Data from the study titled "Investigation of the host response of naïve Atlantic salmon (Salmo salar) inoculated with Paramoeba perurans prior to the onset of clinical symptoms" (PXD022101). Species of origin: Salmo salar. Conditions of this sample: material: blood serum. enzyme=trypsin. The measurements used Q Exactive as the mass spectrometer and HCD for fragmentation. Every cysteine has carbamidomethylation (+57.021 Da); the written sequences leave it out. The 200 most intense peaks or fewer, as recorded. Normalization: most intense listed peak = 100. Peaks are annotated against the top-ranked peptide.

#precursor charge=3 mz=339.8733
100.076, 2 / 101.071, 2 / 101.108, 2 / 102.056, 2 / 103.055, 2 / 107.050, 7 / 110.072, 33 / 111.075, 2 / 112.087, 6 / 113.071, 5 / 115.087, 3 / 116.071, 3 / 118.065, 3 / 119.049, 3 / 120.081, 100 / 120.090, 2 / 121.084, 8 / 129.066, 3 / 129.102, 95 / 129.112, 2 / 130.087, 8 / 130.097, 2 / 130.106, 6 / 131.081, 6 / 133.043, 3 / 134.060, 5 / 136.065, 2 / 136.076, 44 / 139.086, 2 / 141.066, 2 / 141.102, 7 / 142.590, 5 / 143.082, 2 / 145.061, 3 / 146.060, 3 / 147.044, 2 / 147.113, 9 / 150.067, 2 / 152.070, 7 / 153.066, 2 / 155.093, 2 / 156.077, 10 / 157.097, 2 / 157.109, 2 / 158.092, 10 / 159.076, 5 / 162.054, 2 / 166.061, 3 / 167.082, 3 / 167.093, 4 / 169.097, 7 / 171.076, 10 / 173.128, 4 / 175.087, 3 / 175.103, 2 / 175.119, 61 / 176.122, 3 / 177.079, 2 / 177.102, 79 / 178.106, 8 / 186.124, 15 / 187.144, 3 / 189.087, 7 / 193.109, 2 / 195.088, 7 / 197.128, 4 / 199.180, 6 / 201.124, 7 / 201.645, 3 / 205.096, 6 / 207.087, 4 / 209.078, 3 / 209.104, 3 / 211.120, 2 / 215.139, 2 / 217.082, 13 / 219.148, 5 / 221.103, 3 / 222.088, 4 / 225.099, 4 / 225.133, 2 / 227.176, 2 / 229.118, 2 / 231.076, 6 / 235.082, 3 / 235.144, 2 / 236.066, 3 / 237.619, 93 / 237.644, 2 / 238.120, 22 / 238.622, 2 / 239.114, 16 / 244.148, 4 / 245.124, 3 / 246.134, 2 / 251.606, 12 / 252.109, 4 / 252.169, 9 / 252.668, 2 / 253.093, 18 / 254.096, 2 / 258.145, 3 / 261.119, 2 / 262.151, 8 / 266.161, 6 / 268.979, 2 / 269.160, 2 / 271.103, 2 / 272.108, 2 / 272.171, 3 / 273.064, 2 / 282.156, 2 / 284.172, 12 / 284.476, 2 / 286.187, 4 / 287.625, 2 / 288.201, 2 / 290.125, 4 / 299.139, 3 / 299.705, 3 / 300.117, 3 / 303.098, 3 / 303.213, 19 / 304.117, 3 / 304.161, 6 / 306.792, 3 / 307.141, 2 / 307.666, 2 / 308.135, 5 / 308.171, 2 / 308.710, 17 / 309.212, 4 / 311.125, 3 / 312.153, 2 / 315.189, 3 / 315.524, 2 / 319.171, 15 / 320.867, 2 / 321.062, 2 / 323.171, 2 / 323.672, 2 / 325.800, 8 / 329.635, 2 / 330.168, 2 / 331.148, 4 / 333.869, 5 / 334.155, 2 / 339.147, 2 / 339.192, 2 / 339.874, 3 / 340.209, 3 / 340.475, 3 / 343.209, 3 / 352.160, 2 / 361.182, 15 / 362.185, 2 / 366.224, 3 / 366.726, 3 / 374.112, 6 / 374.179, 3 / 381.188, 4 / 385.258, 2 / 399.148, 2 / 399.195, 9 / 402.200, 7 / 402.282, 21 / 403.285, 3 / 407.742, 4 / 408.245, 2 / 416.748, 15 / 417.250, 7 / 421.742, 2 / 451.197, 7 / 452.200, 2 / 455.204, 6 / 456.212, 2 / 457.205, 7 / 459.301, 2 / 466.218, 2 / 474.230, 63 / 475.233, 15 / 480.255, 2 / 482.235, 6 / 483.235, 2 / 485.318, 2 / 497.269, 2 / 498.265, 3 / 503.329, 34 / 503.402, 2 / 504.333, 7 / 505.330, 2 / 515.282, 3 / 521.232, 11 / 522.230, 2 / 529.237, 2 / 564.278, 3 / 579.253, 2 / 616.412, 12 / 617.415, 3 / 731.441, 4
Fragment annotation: y1 (175.12), y2 (303.21), y3 (402.28), y3 2+ (201.65), y4 (503.33), y4 2+ (252.17), y5 (616.41), y5 2+ (308.71), y6 (731.44), y6 2+ (366.22), y7 2+ (416.75), y8 3+ (320.87), b2 (186.12), b4 (402.20), b5 (515.28), b5 2+ (258.15), y1-H2O (157.11), y1-NH3 (158.09), y2-NH3 (286.19), y3-NH3 (385.26), y4-H2O (485.32), y5-H2O 2+ (299.71), y7-H2O 2+ (407.74), b2-NH3 (169.10), b3-H2O (269.16), b5-H2O (497.27), parent-H2O 3+ (333.87), parent 3+ (339.87), internal-TDI-H2O (312.15), internal-TDI (330.17), imm. K (101.11), imm. R-NH3 (112.09), imm. R (129.11), y1 iso1 (176.12), y4 2+ iso1 (252.67), y5 2+ iso1 (309.21), parent 3+ iso1 (340.21), y6 2+ iso1 (366.73), y3 iso1 (403.29), y7-H2O 2+ iso1 (408.25), y7 2+ iso1 (417.25), y4 iso1 (504.33), y5 iso1 (617.42)
Ranking:
#1 GKTDITVKR (very high, 99%)
Monoisotopic mass: 1016.5978 Da
Matched intensity: 22%
Cleavages seen: 8 of 8
Protein match: Apolipoprotein B-100 (apoba, A0A1S3SQ44)
Species: Salmo salar
Measured neutral mass: 1016.598 Da